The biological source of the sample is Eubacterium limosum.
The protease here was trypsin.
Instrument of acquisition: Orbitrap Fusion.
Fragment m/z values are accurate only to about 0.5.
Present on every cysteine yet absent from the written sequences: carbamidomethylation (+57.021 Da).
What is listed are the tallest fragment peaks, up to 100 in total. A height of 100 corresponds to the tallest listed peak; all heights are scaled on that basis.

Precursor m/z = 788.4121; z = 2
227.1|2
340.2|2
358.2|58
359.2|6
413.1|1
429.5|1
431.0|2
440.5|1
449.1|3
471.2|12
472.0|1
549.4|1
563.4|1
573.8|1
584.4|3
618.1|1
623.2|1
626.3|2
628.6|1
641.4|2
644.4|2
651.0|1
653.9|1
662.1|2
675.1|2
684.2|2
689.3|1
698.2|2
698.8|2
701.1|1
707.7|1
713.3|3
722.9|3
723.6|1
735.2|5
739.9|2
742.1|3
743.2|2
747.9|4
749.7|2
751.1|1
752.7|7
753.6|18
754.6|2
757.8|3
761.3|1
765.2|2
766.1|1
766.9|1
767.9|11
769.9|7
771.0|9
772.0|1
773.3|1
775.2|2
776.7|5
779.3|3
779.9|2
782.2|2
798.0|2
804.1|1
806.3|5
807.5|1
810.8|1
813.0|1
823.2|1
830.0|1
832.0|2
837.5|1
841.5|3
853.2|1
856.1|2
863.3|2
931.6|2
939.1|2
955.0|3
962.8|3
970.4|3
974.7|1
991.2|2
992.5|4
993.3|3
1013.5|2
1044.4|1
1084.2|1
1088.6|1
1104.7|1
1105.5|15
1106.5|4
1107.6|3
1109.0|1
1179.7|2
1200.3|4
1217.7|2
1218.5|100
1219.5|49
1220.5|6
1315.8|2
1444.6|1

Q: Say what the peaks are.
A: b11 (1218.5), y3 (358.2), b11 iso1 (1219.5), b10 (1105.5), y4 (471.2), y3 iso1 (359.2), b6 (735.2), b7 (806.3), b9 (992.5), b10 iso1 (1106.5), b9 iso1 (993.3), y8 (841.5), y5 (584.4), y9 (970.4), y6 (713.3), y3-H2O (340.2), b2 (227.1), b12 (1315.8), b8 (863.3)

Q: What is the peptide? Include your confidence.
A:
#1 LISEYEAGEIIPEL, 99%

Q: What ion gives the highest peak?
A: m/z 1218.5 corresponds to b11, i.e. the first 11 residues (LISEYEAGEII), charge 1+.

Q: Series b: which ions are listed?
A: b2, b6, b7, b8, b9, b10, b11 and b12.

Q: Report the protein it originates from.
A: Galactosyldiacylglycerol synthase (B2M23_17090, A0AAC9QWN7), residues 368 to 381; the same sequence is also encoded elsewhere (other genes: 1).